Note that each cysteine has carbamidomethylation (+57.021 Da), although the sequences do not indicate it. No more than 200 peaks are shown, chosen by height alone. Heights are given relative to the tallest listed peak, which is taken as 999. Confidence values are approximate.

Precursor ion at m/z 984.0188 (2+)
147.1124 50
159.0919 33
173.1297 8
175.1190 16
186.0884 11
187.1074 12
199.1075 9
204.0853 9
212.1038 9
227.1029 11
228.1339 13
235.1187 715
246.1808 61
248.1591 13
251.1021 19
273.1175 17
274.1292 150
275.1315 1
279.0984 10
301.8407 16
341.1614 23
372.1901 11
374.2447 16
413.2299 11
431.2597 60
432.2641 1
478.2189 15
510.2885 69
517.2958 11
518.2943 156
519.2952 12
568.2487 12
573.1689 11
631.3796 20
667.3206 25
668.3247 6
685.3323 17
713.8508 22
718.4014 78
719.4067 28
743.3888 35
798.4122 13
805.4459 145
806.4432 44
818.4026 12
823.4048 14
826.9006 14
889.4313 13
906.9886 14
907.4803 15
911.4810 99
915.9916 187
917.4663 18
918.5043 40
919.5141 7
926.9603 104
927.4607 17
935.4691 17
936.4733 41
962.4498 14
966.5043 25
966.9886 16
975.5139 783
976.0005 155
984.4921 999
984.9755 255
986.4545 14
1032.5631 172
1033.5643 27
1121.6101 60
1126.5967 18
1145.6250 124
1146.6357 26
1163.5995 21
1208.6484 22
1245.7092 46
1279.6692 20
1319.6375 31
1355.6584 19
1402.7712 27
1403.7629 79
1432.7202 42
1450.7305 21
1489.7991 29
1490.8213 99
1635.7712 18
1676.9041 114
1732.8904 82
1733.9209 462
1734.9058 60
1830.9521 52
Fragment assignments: y1 +K = 147.1124, y2 +V = 246.1808, y3 +Q = 374.2447, y4 +G = 431.2597, y5 +S = 518.2943, y6 +I = 631.3796, y7 +S = 718.4014, y8 +S = 805.4459, y10 +NI = 1032.5631, y14 = 1402.7712, y15 +S = 1489.7991, y17 +GW = 1732.8904, b2 +HP = 235.1187, b4 +GW = 478.2189, b9 = 935.4691, y18-NH3^2 = 906.9886, b3-H2O = 274.1292, b9-H2O = 917.4663, b13-NH3 = 1319.6375, b14-NH3 = 1432.7202, a9 = 907.4803, parent-NH3^2 = 975.5139, internal-GQ = 186.0884, internal-IN = 228.1339, internal-SGQ = 273.1175, internal-PGW = 341.1614, immonium W = 159.0919, b3-H2O iso1 = 275.1315, y4 iso1 = 432.2641, y5 iso1 = 519.2952, y7 iso1 = 719.4067, y8 iso1 = 806.4432, y10 iso1 = 1033.5643
Ranked matches:
  HPGWSGTVINISSISGQVK: 99%
Formula: C87H139N25O27; Precursor mass error: -2.1 ppm; Share of listed intensity explained: 44%; Cleavages seen: 12 of 18; Source protein: Uncharacterized protein (SMACR_06851, A0A8S8ZPC3); Residues: 235-253; Neutral mass: 1966.023 Da; Stretches of unproven order: H1-P2, G3-W4, G6-I9, N10-I11

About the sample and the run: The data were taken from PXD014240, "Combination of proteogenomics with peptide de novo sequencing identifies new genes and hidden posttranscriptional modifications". Species sampled: Sordaria macrospora. Experimental condition: strain: R19027 (wild type); genotype: wild type; genome: PRJNA391581; material: mycelium; time: 7 days; medium: BMM liquid medium; method: trypsin digestion, pH 8. Digestion protease: trypsin.